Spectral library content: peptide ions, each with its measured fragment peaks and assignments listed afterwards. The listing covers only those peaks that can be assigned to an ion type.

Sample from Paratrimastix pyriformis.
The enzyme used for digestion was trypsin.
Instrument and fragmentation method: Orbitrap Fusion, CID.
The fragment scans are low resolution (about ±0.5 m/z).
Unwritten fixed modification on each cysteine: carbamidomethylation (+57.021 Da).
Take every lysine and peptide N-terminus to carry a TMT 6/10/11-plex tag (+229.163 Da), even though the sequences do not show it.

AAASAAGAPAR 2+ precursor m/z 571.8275
m_z=175.2, y=11, id=y1
m_z=273.2, y=7, id=a1
m_z=301.3, y=27, id=b1
m_z=343.2, y=15, id=y3
m_z=372.3, y=28, id=b2
m_z=414.3, y=6, id=y4
m_z=443.3, y=21, id=b3
m_z=471.4, y=27, id=y5
m_z=502.4, y=9, id=a4
m_z=530.3, y=13, id=b4
m_z=542.1, y=20, id=y6
m_z=562.9, y=100, id=precursor-H2O 2+
m_z=601.3, y=32, id=b5
m_z=672.2, y=32, id=b6
m_z=700.3, y=26, id=y8
m_z=729.3, y=52, id=b7
m_z=771.4, y=57, id=y9
m_z=772.5, y=22, id=y9 M+1
m_z=800.5, y=91, id=b8
m_z=801.4, y=16, id=b8 M+1
m_z=842.4, y=51, id=y10
m_z=950.7, y=7, id=b10-H2O
m_z=968.5, y=35, id=b10
ID confidence: 99%

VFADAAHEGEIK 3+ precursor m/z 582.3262
m_z=376.3, y=24, id=y1
m_z=377.1, y=2, id=y1 M+1
m_z=489.4, y=24, id=y2
m_z=490.3, y=2, id=y2 M+1
m_z=506.9, y=2, id=y7 2+
m_z=533.5, y=4, id=y8-H2O 2+
m_z=535.9, y=76, id=b8 2+
m_z=542.4, y=32, id=y8 2+
m_z=564.4, y=19, id=b9 2+
m_z=576.3, y=23, id=precursor-H2O 3+
m_z=618.4, y=9, id=y3
m_z=628.9, y=44, id=b10 2+
m_z=662.5, y=38, id=b4
m_z=675.4, y=64, id=y4
m_z=676.6, y=9, id=y4 M+1
m_z=685.5, y=17, id=b11 2+
m_z=709.0, y=5, id=y11 2+
m_z=733.4, y=10, id=b5
m_z=734.4, y=2, id=b5 M+1
m_z=804.6, y=100, id=y5
ID confidence: 99%

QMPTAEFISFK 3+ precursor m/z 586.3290
m_z=330.2, y=2, id=a1
m_z=362.3, y=3, id=y4 2+
m_z=376.3, y=43, id=y1
m_z=377.3, y=4, id=y1 M+1
m_z=444.3, y=9, id=b6 2+
m_z=489.4, y=3, id=b2
m_z=517.8, y=44, id=b7 2+
m_z=523.4, y=41, id=y2
m_z=524.4, y=4, id=y2 M+1
m_z=574.3, y=100, id=b8 2+
m_z=608.8, y=20, id=b9-H2O 2+
m_z=610.4, y=74, id=y3
m_z=617.9, y=57, id=b9 2+
m_z=682.3, y=46, id=b10-H2O 2+
m_z=691.4, y=9, id=b10 2+ or y10-H2O 2+
m_z=723.4, y=9, id=y4
m_z=758.3, y=2, id=b5
m_z=887.5, y=17, id=b6
m_z=1034.6, y=15, id=b7
m_z=1035.7, y=2, id=b7 M+1
ID confidence: 99%

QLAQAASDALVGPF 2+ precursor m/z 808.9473
m_z=263.2, y=28, id=y2
m_z=320.2, y=45, id=y3
m_z=419.2, y=16, id=y4
m_z=542.4, y=9, id=b3
m_z=741.4, y=7, id=b5
m_z=899.5, y=5, id=b7
m_z=1085.6, y=8, id=b9
m_z=1198.8, y=37, id=b10
m_z=1241.7, y=9, id=y13-H2O
m_z=1297.9, y=100, id=b11
m_z=1354.9, y=32, id=b12
ID confidence: 99%

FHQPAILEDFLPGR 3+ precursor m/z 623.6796
m_z=321.7, y=30, id=b3 2+
m_z=329.2, y=37, id=y3
m_z=370.2, y=10, id=b4 2+
m_z=377.2, y=10, id=b1
m_z=405.8, y=93, id=b5 2+
m_z=442.2, y=18, id=y4
m_z=462.3, y=100, id=b6 2+
m_z=514.2, y=25, id=b2
m_z=518.8, y=45, id=b7 2+
m_z=583.3, y=50, id=b8 2+
m_z=589.3, y=31, id=y5
m_z=605.5, y=22, id=y11-H2O 2+
m_z=614.4, y=71, id=y11 2+
m_z=618.1, y=9, id=precursor-H2O 3+
m_z=640.8, y=45, id=b9 2+
m_z=642.4, y=49, id=b3
m_z=704.4, y=45, id=y6
m_z=714.4, y=39, id=b10 2+
m_z=770.9, y=49, id=b11 2+
m_z=833.4, y=63, id=y7
m_z=834.5, y=7, id=y7 M+1
m_z=923.5, y=7, id=b6
m_z=946.5, y=52, id=y8
m_z=1059.7, y=19, id=y9
m_z=1227.8, y=7, id=y11
ID confidence: 99%